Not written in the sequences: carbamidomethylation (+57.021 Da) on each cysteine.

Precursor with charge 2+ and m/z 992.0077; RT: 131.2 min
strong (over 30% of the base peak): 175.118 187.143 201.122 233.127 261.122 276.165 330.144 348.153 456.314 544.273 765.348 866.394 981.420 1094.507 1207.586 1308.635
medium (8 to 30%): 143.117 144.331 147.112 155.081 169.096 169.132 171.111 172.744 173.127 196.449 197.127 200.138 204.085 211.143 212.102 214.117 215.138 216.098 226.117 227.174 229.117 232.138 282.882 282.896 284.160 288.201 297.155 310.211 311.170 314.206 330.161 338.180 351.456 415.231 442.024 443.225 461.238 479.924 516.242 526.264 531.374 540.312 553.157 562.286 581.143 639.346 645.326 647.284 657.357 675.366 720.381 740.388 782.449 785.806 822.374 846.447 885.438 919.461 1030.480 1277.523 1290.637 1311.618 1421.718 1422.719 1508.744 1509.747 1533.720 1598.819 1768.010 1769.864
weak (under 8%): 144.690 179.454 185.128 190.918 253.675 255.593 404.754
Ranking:
1. TLPYSLTIIDTPGYGDTR | very high
Modified residues: none
Intensity explained: 59%
Bond coverage: 11 of 17
Interpreted peaks: y10 (1094.507), y8 (866.394), y12 (1308.635), y2 (276.165), y7 (765.348), y9 (981.420), y11 (1207.586), b5-18 (544.273), int PYS (348.153), int PY-28 (233.127), int PYS-18 (330.144), int PY (261.122), a2 (187.143), y1 (175.118), int SL (201.122), b6-18 (657.357), y14 M+1 (1509.747), b2 (215.138), y13 M+1 (1422.719), y13 (1421.718), y14 (1508.744), int LPYS (461.238), b6 (675.366), b5 (562.286), b2-18 (197.127), int SL-28 (173.127), int LP (211.143), int ID (229.117), int PG (155.081), int II (227.174), int IDT (330.161)

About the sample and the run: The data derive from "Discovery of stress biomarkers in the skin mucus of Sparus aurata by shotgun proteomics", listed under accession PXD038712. This sample is of Sparus aurata origin. Conditions of this sample: material: skin mucus; treatment: hypoxia. enzyme=trypsin. Instrument used: Q Exactive.